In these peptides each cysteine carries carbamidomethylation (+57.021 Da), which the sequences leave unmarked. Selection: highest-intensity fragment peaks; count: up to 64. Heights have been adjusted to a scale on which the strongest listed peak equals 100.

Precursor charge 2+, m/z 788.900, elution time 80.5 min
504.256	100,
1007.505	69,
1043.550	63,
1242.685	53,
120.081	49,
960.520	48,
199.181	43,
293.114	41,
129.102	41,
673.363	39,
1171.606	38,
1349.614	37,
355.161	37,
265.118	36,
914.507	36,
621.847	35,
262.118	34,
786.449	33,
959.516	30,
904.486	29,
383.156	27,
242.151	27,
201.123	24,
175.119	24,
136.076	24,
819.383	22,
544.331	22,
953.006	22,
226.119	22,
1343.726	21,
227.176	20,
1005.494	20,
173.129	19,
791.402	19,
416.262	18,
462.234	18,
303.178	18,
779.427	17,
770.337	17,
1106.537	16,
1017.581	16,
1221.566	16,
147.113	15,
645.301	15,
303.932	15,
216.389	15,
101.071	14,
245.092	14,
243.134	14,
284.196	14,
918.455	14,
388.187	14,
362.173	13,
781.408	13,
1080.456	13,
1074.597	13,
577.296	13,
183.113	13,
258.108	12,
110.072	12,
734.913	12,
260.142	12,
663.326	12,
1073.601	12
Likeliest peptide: EYLQEQLEQLQR
Certainty: secure, 99%
Other candidates: none in contention
Molecular formula: C68H109N19O24 | Share of listed intensity explained: 24% | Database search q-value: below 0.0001 | Protein match: NF-kappa-B essential modulator (Ikbkg, O88522) | Species: Mus musculus
Peak labels: 101.071 is immonium Q, 136.076 is immonium Y, 175.119 is y1, 265.118 is a2, 293.114 is b2, 303.178 is y2, 388.187 is b3-H2O, 416.262 is y3, 673.363 is y5, 786.449 is y6, 914.507 is y7, 1043.550 is y8, 1171.606 is y9
Further peaks fit a co-eluting peptide: LSGSNPYTTVTPQIINSKWEK (3+), giving 147.113 is y1, 201.123 is b2, 462.234 is y3, 791.402 is y6, 904.486 is y7, 1017.581 is y8, 1242.685 is y10, 1343.726 is y11

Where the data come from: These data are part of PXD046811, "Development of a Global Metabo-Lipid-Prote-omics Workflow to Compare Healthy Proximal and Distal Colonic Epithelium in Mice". Biological source: Mus musculus. Sample conditions: genotype: wild type; health: healthy. Protease for the digest: trypsin. These are HCD spectra acquired on Q Exactive HF-X.